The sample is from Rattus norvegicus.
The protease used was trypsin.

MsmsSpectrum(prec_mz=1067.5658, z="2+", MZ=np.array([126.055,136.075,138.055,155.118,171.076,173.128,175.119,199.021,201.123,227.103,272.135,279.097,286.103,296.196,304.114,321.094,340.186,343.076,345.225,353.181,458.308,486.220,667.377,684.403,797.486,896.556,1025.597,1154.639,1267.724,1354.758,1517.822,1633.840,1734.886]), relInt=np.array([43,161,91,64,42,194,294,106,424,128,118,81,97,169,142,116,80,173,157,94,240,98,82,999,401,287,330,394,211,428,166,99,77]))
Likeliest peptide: LSISTDYSLEEVLPELGIR
Chance of being right: 0.99
Mods: none
Formula: C95H156N22O33
Monoisotopic mass: 2133.1205 Da
Precursor mass error: -1.6 ppm
Share of listed intensity explained: 83%
Backbone bonds with an ion: 12 of 18
From protein: Serine protease inhibitor A3M (Serpina3m, Q63556)
Protein's organism: Rattus norvegicus
Residues whose order the peaks leave open: L1-S2, I3-D6, P14-E15, G17-I18
Ion assignments: y_1 at 175.119, y_3 at 345.225, y_4 at 458.308, y_6 at 684.403, y_7 at 797.486, y_8 at 896.556, y_9 at 1025.597, y_10 at 1154.639, y_11 at 1267.724, y_12 at 1354.758, y_13 at 1517.822, b_2 at 201.123, y_6-NH3 at 667.377, b_3-H2O at 296.196, a_2 at 173.128, internal PE at 227.103, internal DY at 279.097, internal STD-H2O at 286.103, internal STD at 304.114, internal LPE at 340.186, immonium Y at 136.075